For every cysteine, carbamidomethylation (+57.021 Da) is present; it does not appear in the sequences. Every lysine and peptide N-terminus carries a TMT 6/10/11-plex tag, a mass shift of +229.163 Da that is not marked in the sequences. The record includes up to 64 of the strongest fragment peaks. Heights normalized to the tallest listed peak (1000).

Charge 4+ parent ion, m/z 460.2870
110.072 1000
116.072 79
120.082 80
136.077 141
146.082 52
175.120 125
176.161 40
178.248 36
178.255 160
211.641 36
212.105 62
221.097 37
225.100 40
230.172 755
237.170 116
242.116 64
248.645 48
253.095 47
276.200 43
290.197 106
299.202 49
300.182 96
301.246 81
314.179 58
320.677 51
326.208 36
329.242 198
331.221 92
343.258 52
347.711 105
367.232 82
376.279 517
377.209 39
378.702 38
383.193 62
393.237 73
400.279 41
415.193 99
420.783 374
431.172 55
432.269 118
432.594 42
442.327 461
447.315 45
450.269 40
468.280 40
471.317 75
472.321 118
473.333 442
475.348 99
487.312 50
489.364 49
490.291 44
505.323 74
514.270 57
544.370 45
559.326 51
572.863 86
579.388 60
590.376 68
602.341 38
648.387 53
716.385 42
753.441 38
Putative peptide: VLHDKENAPK (prob. 99%)
Calculated mass: 1837.1030 Da
Mass error: +8.6 ppm
Backbone bonds with an ion: 7 of 9
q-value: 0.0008
Protein's organism: Desulfitobacterium hafniense
Order taken from the database: K5-N7
Fragment matches: {"110.072": "immonium H", "230.172": "intact tag", "376.279": "y1", "442.327": "b2", "473.333": "y2", "329.242": "b1", "237.170": "y2++", "290.197": "b3++", "347.711": "b4++", "572.863": "y6++", "301.246": "a1", "579.388": "b3", "487.312": "int. KE", "253.095": "int. HD", "544.370": "y3", "716.385": "int. DKEN", "225.100": "int. HD-CO", "602.341": "int. DKE"}

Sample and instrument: Sample: Desulfitobacterium hafniense DCB-2. The sample: strain: DCB-2; material: cells; extract: OFF-Gel peptide fraction; fraction: 09. The digest was prepared with trypsin. Fragmentation by HCD; spectra measured on Orbitrap Fusion Lumos.